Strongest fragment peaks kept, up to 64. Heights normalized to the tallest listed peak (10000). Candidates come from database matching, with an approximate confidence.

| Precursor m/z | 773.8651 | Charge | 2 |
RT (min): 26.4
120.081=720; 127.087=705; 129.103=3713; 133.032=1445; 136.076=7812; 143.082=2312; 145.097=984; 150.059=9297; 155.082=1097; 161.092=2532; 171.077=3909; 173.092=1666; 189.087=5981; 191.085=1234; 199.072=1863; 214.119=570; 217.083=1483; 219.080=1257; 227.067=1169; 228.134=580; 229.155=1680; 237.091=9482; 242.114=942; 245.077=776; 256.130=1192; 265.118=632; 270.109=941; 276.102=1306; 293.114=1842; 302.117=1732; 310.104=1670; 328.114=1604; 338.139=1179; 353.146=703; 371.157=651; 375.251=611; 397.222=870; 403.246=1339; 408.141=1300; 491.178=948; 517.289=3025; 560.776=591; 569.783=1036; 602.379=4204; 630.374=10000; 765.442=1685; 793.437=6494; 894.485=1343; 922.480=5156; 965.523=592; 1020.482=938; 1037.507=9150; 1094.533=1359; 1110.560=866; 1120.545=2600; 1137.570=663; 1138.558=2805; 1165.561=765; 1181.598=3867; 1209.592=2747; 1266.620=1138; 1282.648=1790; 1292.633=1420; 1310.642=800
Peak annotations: y1 +M 150.06 | y2 +S 237.09 | y3 +T 338.14 | b3 +RFV 403.25 | b4 +N 517.29 | b5 +I 630.37 | b6 +Y 793.44 | b6 2+ 397.22 | b7 +E 922.48 | b8 +D 1037.51 | b9 +T 1138.56 | b9 2+ 569.78 | b10 +A 1209.59 | b11 +T 1310.64 | y2-H2O 219.08 | b8-NH3 1020.48 | b9-H2O 1120.55 | b9-H2O 2+ 560.78 | b11-H2O 1292.63 | a3 375.25 | a5 602.38 | a6 765.44 | a7 894.49 | a9 1110.56 | a10 1181.60 | a11 1282.65 | internal TA-CO 145.10 | internal TA-H2O 155.08 | internal TS-CO 161.09 | internal TS-H2O 171.08 | internal TA 173.09 | internal TS 189.09 | internal DT-H2O 199.07 | internal VN 214.12 | internal DT 217.08 | internal ED-H2O 227.07 | internal NI 228.13 | internal ED 245.08 | internal YE-CO 265.12 | internal YE 293.11 | internal YED 408.14 | immonium F 120.08 | immonium Y 136.08
What it could be: {"RFVNIYEDTATSM": "very strong"}
Mods: none
Bond coverage: 10 of 12
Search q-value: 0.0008
Precursor neutral mass: 1545.716 Da
Peptide ends: one end was not made by the enzyme
Residues the ladder does not order: R1-V3

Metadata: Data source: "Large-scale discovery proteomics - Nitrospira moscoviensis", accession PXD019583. The sample under study is from Nitrospira moscoviensis. Sample conditions: strain: M-1; genome: NZ_CP011801.1; material: cells; medium: NOB mineral salts medium with nitrite; setting: membrane bioreactor, steady state; extract: membrane protein fraction (DDM solubilised). Protease for the digest: chymotrypsin. The spectra were recorded on Q Exactive.